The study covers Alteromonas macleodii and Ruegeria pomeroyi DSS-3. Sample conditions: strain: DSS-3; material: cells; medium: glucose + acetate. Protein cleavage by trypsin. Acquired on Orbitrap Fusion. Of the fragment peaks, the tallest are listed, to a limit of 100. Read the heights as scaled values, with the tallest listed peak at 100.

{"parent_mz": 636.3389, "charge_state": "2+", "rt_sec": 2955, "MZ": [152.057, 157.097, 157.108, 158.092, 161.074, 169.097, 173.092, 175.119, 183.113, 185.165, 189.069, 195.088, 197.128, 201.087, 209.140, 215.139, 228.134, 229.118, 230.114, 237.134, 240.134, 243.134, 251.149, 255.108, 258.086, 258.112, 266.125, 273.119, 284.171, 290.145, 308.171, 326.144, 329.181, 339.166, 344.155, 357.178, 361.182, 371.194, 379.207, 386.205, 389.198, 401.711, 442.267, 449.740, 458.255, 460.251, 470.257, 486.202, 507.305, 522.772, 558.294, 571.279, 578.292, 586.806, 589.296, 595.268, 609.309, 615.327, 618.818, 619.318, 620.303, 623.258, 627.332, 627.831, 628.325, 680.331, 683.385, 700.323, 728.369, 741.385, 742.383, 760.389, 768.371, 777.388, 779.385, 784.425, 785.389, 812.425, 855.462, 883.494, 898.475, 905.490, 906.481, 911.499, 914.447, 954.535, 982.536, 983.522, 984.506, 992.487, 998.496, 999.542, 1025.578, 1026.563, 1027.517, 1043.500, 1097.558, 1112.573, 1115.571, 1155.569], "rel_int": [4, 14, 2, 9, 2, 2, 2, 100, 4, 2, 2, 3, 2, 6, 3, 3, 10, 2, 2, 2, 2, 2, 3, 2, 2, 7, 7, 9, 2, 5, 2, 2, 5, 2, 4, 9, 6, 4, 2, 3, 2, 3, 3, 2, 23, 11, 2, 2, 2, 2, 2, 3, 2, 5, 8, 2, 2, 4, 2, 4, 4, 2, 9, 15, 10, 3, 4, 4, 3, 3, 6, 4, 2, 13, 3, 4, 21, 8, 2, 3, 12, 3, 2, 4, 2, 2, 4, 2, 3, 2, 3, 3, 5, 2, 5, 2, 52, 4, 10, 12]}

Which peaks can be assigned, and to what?
157.097 b(2) | 157.108 y(1)-H2O | 158.092 y(1)-NH3 | 173.092 internal AE-CO | 175.119 y(1) | 201.087 internal AE | 215.139 internal EL-CO | 228.134 b(3) | 229.118 internal EV | 243.134 internal EL | 273.119 y(2)-NH3 | 290.145 y(2) | 329.181 a(4) | 339.166 b(4)-H2O | 344.155 y(3)-NH3 | 357.178 b(4) | 361.182 y(3) | 371.194 internal GAEL | 401.711 y(7)++ | 442.267 a(5) | 449.740 y(8)-NH3++ | 458.255 y(8)++ | 460.251 y(4) | 470.257 b(5) | 522.772 y(9)++ | 558.294 y(10)++ | 571.279 y(5)-H2O | 578.292 y(11)-NH3++ | 586.806 y(11)++ | 589.296 y(5) | 627.332 precursor-H2O++ | 627.831 precursor-NH3++ | 683.385 b(7) | 728.369 y(6)-NH3 | 784.425 a(8) | 785.389 y(7)-NH3 | 812.425 b(8) | 883.494 a(9) | 898.475 y(8)-NH3 | 911.499 b(9) | 954.535 a(10) | 982.536 b(10) | 1027.517 y(9)-NH3 | 1097.558 b(11) | 1115.571 y(10) | 1155.569 y(11)-NH3

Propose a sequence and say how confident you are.
VGAELGREVADR
Estimated confidence: 0.99